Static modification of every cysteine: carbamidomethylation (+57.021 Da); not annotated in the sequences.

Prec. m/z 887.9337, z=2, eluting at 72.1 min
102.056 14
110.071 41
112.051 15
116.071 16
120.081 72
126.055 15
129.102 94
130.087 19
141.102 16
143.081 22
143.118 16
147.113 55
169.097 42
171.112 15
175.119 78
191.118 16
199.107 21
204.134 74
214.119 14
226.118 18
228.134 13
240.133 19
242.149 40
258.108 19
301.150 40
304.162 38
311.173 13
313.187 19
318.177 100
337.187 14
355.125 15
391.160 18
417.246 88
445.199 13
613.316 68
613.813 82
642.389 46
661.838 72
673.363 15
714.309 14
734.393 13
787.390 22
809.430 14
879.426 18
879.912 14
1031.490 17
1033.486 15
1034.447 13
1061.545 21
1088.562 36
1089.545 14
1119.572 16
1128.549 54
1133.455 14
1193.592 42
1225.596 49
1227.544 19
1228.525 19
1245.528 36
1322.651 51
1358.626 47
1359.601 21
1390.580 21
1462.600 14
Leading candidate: FAGDVSHSEDSLIVNGK
Posterior probability: 90%
Mods: none
Formula: C76H119N21O28
Precursor mass error: -0.3 ppm
Share of listed intensity explained: 39%
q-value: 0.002
Species: Chlorella vulgaris
Measured neutral mass: 1773.853 Da
Peaks accounted for: 318.177: y3+, 129.102: y1-H2O+, 417.246: y4+, 204.134: y2+, 120.081: immonium F, 147.113: y1+, 1358.626: b13+, 110.071: immonium H, 301.150: y3-NH3+, 1245.528: b12+, 1061.545: y10+, 130.087: y1-NH3+, 1227.544: b12-H2O+, 879.426: prec-NH3++, 391.160: b4+, 191.118: a2+, 714.309: b7+, 102.056: immonium E

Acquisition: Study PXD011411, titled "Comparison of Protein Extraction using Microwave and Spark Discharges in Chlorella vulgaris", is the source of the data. Sample origin: Chlorella vulgaris. Digest: trypsin. Spectra from Q Exactive, fragmentation method HCD.